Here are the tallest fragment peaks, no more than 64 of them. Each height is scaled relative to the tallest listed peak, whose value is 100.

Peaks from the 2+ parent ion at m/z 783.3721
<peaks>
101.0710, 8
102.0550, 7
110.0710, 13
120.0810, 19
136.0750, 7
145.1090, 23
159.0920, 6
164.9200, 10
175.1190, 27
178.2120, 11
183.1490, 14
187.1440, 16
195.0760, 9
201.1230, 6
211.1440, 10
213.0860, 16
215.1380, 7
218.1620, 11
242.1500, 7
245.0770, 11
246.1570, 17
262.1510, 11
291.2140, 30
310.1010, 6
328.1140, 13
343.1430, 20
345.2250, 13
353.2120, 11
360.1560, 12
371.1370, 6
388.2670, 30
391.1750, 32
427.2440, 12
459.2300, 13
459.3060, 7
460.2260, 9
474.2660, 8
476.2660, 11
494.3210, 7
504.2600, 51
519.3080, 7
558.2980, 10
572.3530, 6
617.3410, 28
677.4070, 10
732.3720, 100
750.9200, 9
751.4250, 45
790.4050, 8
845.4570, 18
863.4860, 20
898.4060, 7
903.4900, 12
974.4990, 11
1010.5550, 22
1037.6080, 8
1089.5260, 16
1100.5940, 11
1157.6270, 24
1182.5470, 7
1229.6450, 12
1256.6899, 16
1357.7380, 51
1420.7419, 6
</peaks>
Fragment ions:
391.1750,b2
504.2600,b3
617.3410,b4
732.3720,b5
845.4570,b6
974.4990,b7
1089.5260,b8
476.2660,a3
102.0550,Imm-E
145.1090,tag ion
Candidates, best first:
1. [+144.1021]-MDLIDLEDETID - confident
Modifications: an iTRAQ 4-plex tag on the N-terminus
Precursor error: -0.2 ppm
Share of listed intensity explained: 29%
Bonds covered: 7 of 11
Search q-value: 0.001
From protein: Transitional endoplasmic reticulum ATPase (Vcp, Q01853)
Protein's organism: Mus musculus
Observed mass: 1564.730 Da
Order not fixed by the main ion series: M1-D2, E9-D12

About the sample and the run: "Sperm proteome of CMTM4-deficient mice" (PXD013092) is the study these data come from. Species sampled: Mus musculus. Proteins were proteolysed with trypsin. MS/MS acquired on Q Exactive.